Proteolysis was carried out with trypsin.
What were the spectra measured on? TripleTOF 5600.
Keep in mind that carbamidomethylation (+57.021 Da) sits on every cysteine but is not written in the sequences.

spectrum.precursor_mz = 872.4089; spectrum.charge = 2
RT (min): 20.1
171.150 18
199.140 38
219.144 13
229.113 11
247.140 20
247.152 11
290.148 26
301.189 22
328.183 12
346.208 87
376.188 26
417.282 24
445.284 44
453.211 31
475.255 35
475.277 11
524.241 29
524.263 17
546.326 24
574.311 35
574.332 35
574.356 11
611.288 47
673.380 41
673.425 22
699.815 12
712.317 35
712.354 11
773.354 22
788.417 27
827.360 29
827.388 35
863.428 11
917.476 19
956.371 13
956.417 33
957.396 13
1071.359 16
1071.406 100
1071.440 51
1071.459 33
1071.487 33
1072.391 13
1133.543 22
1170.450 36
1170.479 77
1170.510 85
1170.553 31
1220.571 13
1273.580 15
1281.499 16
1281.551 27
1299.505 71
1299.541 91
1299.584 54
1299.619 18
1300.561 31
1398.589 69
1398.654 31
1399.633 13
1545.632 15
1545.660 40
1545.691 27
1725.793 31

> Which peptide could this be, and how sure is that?
#1 VVFVEVDEDTSAYDR [high]

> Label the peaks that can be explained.
171.150 (a2) | 199.140 (b2) | 290.148 (y2) | 346.208 (b3) | 376.188 (int. FVE) | 445.284 (b4) | 453.211 (y3) | 475.255 (int. VFVE) | 524.241 (y4) | 546.326 (a5) | 574.332 (b5) | 611.288 (y5) | 673.380 (b6) | 699.815 (y12^2+) | 712.317 (y6) | 773.354 (y13^2+) | 788.417 (b7) | 827.360 (y7) | 917.476 (b8) | 1071.406 (y9) | 1133.543 (b10) | 1170.479 (y10) | 1220.571 (b11) | 1273.580 (b12-H2O) | 1281.499 (y11-H2O) | 1299.541 (y11) | 1398.589 (y12) | 1545.660 (y13)

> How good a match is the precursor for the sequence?
The theoretical value, m/z 872.4072, yields a relative error of +1.9 ppm.

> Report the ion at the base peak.
At m/z 1071.406: y9, corresponding to the last 9 residues (DEDTSAYDR), charge 1+.

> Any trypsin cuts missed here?
There are none.

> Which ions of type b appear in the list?
b2, b3, b4, b5, b6, b7, b8, b10 and b11.